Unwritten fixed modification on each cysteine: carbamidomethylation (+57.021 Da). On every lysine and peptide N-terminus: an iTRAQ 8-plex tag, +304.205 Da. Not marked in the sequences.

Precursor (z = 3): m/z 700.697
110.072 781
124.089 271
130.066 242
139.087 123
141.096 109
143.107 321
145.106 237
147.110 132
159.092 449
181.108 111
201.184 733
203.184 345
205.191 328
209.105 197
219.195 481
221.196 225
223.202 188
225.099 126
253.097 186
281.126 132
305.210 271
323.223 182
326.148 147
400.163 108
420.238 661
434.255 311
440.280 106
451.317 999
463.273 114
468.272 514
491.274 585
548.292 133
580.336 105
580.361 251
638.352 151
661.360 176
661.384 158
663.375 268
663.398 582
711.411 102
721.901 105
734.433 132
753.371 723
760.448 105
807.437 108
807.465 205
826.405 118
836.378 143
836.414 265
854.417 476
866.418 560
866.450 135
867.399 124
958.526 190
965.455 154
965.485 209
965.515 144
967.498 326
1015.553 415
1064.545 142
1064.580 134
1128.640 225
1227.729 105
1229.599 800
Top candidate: DAFDTLFDHAPDK
Confidence: high
Lower-ranked matches: none found
PTMs: only the fixed ones | Intensity explained: 38% | Cleavages seen: 9 of 12 | Species: Felis catus | Precursor neutral mass: 2099.069 Da | Residues whose order the peaks leave open: F3-D4, F7-D8, P11-D12
Assigned peaks:
110.072 781 imm(H)
124.089 271 ?
130.066 242 ?
139.087 123 ?
141.096 109 ?
143.107 321 ?
145.106 237 ?
147.110 132 ?
159.092 449 ?
181.108 111 ?
201.184 733 ?
203.184 345 ?
205.191 328 ?
209.105 197 ?
219.195 481 ?
221.196 225 ?
223.202 188 ?
225.099 126 ?
253.097 186 ?
281.126 132 ?
305.210 271 cleaved tag
323.223 182 ?
326.148 147 ?
400.163 108 internal-FDH
420.238 661 b(1)
434.255 311 ?
440.280 106 ?
451.317 999 y(1)
463.273 114 ?
468.272 514 ?
491.274 585 b(2)
548.292 133 ?
580.336 105 ?
580.361 251 ?
638.352 151 ?
661.360 176 ?
661.384 158 ?
663.375 268 ?
663.398 582 y(3)
711.411 102 ?
721.901 105 ?
734.433 132 y(4)
753.371 723 b(4)
760.448 105 ?
807.437 108 ?
807.465 205 ?
826.405 118 ?
836.378 143 ?
836.414 265 b(5)-H2O
854.417 476 b(5)
866.418 560 ?
866.450 135 ?
867.399 124 ?
958.526 190 ?
965.455 154 ?
965.485 209 ?
965.515 144 ?
967.498 326 b(6)
1015.553 415 ?
1064.545 142 ?
1064.580 134 ?
1128.640 225 ?
1227.729 105 ?
1229.599 800 b(8)

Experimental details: The analysed material came from Felis catus. Conditions of this sample: time: 7 days post-infection. For digestion, trypsin was used. Instrument | TripleTOF 5600.